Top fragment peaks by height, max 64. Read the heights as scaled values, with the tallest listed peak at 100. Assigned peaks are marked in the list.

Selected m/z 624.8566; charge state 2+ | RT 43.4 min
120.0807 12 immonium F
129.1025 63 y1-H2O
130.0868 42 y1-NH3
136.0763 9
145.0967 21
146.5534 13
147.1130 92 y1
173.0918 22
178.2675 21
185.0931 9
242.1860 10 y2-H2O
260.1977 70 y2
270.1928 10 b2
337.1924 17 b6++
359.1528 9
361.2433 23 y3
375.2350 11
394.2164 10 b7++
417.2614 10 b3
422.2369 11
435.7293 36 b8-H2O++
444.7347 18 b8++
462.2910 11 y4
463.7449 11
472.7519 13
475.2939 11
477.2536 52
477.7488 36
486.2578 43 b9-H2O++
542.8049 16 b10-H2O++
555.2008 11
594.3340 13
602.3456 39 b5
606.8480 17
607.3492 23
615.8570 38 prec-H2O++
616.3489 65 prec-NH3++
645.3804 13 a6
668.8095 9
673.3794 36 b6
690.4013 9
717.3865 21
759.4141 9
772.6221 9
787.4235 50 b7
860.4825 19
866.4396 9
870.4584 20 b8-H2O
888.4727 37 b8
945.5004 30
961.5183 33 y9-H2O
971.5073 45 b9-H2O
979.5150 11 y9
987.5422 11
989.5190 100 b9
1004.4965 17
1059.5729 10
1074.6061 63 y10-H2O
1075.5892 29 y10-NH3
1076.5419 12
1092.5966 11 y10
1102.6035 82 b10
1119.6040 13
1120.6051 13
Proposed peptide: RIFGQANTTLK (near certain)
Theoretical neutral mass: 1247.6986 Da
Mass error: +0.0 ppm
Explained intensity: 70%
Protein: Long-chain-fatty-acid--CoA ligase 1 (ACSL1, P33121)
Protein positions: 376-386
Species: Homo sapiens

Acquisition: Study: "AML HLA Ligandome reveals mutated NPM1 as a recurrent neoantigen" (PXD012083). Derived from Homo sapiens. The peptides were not produced by a protease digestion step. Precursors were fragmented using HCD.